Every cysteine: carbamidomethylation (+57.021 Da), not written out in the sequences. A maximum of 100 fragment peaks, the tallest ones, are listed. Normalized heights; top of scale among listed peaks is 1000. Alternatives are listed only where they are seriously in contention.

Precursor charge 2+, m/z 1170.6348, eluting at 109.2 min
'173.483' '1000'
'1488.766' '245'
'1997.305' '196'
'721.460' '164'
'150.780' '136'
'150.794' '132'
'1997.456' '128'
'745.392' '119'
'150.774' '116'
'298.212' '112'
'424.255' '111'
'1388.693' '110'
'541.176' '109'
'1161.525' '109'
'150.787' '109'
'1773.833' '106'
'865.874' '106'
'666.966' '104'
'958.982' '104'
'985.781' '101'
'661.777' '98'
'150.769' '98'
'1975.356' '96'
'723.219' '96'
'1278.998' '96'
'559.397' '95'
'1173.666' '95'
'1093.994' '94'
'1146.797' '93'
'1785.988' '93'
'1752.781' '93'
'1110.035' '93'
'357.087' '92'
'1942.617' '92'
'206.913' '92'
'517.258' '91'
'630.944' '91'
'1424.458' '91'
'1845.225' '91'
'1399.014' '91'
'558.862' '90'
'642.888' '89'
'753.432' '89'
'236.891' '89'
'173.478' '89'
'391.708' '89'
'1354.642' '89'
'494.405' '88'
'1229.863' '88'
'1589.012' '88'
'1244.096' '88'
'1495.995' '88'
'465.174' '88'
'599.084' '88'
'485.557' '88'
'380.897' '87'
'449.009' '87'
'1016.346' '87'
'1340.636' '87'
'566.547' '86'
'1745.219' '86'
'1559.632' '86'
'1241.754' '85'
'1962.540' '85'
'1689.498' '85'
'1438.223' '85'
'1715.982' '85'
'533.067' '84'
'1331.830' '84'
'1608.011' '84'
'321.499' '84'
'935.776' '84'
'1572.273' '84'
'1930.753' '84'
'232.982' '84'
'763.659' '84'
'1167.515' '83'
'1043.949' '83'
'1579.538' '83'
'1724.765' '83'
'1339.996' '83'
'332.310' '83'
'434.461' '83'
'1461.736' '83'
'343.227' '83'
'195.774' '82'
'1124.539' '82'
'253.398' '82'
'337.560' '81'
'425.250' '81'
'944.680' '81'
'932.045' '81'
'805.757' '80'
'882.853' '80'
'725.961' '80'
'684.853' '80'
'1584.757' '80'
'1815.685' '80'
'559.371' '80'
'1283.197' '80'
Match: AIIMPNLVPPVNTTQAAIEYGK
Chance of being right: 0.60
Assignments: 298.21: b3; 753.43: b7; 1488.77: y14

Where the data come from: In terms of species, the sample is from Chlamydomonas reinhardtii. Conditions of this sample: material: soluble secretome of mating gametes; extract: SDS-PAGE gel slice, tryptic digest. Proteins were proteolysed with trypsin. The mass spectrometer used was Orbitrap Fusion, with HCD as the fragmentation method.